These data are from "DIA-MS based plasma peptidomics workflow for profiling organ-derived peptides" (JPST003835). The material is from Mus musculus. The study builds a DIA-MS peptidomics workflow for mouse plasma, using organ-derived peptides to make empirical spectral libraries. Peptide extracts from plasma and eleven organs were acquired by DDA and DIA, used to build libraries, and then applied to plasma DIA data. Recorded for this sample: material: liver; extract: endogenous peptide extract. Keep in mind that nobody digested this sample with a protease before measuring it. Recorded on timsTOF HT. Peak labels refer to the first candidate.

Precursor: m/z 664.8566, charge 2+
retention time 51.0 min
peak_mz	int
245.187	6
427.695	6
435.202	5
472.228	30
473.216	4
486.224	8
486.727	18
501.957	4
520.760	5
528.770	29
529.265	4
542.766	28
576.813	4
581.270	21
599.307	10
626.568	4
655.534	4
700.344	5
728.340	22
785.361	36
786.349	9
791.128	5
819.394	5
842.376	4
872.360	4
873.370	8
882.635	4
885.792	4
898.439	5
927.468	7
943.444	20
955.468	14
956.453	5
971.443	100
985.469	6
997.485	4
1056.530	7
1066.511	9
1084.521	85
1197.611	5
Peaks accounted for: 245.187 [y2 +LL] | 581.270 [b5] | 728.340 [b6 +F] | 785.361 [b7 +G] | 971.443 [b8 +W] | 486.224 [b8++] | 1084.521 [b9 +L] | 542.766 [b9++] | 1197.611 [b10 +L] | 599.307 [b10++] | 435.202 [b4-NH3] | 1066.511 [b9-H2O] | 700.344 [a6] | 943.444 [a8] | 1056.530 [a9]
Likeliest peptide: VTNHEFGWLLL
Match confidence: confident
Formula: C64H93N15O16; Calculated monoisotopic mass: 1327.6925 Da; Mass error: +4.6 ppm; Explained intensity: 65%; Cleavages seen: 6 of 10; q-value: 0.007; Measured neutral mass: 1327.699 Da